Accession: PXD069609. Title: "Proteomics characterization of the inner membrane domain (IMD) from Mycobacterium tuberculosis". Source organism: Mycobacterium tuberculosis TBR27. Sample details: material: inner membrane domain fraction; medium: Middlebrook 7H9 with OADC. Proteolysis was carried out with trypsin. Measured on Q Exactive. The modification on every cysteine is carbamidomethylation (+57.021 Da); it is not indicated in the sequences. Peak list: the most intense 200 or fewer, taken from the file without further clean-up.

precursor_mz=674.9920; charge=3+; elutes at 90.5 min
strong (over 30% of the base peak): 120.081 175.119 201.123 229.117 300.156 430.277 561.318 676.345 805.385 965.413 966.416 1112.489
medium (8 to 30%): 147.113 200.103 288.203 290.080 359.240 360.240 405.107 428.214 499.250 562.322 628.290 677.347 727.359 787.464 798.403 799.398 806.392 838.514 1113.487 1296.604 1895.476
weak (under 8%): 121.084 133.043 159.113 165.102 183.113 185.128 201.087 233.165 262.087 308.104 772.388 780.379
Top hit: DLAQAEVALFCEDMAALR
Estimated confidence: almost certain, 99%
Theoretical neutral mass: 2021.9550 Da
Precursor error: -0.4 ppm
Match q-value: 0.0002
Protein's organism: Mycobacterium tuberculosis
Order not shown by the fragments: D1-L2, E12-D13
Peak annotations: 175.119: y1+ | 288.203: y2+ | 359.240: y3+ | 430.277: y4+ | 561.318: y5+ | 805.385: y7+ | 965.413: y8+ | 1112.489: y9+ | 1296.604: y11+ | 229.117: b2+ | 300.156: b3+ | 428.214: b4+ | 499.250: b5+ | 628.290: b6+ | 727.359: b7+ | 798.403: b8+ | 780.379: b8-H2O+ | 201.123: a2+ | 185.128: int(LA) | 200.103: int(AQ) | 201.087: int(AE) | 262.087: int(CE-CO) | 290.080: int(CE) | 308.104: int(FC) | 405.107: int(CED) | 120.081: imm. F | 133.043: imm. C(cam) | 121.084: imm. F iso1 | 360.240: y3+ iso1 | 562.322: y5+ iso1 | 799.398: b8+ iso1 | 806.392: y7+ iso1 | 966.416: y8+ iso1 | 1113.487: y9+ iso1